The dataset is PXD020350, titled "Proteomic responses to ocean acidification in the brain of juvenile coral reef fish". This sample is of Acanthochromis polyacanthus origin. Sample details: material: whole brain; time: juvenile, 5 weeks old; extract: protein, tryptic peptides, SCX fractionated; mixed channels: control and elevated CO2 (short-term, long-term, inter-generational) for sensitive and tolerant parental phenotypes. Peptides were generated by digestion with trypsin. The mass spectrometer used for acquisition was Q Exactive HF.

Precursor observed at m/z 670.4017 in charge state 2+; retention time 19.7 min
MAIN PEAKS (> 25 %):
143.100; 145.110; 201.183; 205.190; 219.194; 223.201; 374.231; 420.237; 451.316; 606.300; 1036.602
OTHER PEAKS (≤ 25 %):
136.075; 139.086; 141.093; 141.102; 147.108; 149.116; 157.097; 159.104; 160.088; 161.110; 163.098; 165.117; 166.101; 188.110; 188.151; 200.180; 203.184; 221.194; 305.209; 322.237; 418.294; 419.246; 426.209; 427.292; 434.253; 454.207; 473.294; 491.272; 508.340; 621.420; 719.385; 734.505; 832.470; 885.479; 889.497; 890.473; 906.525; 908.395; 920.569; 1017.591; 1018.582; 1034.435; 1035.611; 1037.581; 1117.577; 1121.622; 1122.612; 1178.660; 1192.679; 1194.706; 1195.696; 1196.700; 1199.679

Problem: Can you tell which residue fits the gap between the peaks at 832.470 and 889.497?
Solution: A gap of 57.027 fits glycine (G), residue mass 57.021.

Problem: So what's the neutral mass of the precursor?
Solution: That works out to 1338.789 Da: (m/z − 1.00728) × 2.

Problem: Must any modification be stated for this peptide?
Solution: Yes. Modification(s): an iTRAQ 8-plex tag on the N-terminus and an iTRAQ 8-plex tag on K7.

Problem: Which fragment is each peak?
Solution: 451.32 (y1 +K[iTRAQ8plex]), 508.34 (y2 +G), 621.42 (y3 +L), 734.51 (y4 +I), 920.57 (y6 +AD), 420.24 (b1 +[iTRAQ8plex]-D), 491.27 (b2 +A), 606.30 (b3 +D), 719.39 (b4 +I), 832.47 (b5 +L), 889.50 (b6 +G), 305.21 (tag ion)

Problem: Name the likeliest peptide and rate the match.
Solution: [iTRAQ8plex]-DADILGK[iTRAQ8plex]
Confidence in the match: confident
Alternatives: -